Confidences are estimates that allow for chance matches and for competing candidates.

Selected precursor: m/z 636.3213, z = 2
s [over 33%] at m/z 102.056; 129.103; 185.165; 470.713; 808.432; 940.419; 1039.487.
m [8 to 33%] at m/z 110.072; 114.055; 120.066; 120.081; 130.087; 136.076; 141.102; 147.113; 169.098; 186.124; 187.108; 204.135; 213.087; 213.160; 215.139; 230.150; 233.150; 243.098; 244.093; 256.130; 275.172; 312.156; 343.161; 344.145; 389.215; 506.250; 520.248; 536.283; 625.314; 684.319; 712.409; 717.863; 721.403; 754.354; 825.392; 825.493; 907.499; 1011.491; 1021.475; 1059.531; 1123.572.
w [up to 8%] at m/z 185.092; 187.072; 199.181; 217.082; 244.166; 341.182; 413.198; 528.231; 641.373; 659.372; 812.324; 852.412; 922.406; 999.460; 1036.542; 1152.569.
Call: KHDMLEADVIT
Certainty: confident, 99%
Runners-up: none close
Modifications: none
Calculated mass: 1270.6227 Da
Mass error: +4.2 ppm
Intensity explained: 40%
Backbone bonds with an ion: 6 of 10
Source protein: Spectrin alpha chain, non-erythrocytic 1-like (LOC116308157, A0A6P8J9G7)
Protein positions: 722-732
Neutral mass: 1270.628 Da
Cleavage: one end was not made by the enzyme
Residues the ladder does not order: K1-L5
Explained peaks: 102.06 -> y(1)-H2O+, 110.07 -> imm. H, 120.07 -> y(1)+, 215.14 -> y(2)-H2O+, 233.15 -> y(2)+, 413.20 -> b(7)++, 470.71 -> b(8)++, 520.25 -> b(9)++, 625.31 -> b(5)+, 754.35 -> b(6)+, 825.39 -> b(7)+, 922.41 -> b(8)-H2O+, 940.42 -> b(8)+, 1011.49 -> a(9)+, 1021.48 -> b(9)-H2O+, 1039.49 -> b(9)+, 1152.57 -> b(10)+

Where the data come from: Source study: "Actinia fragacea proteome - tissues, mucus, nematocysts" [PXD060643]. organism=Actinia fragacea. Experimental condition: extract: SDT buffer protein extract, trypsin digest. Digestion enzyme: trypsin. Note that the data were acquired on Q Exactive HF with HCD fragmentation.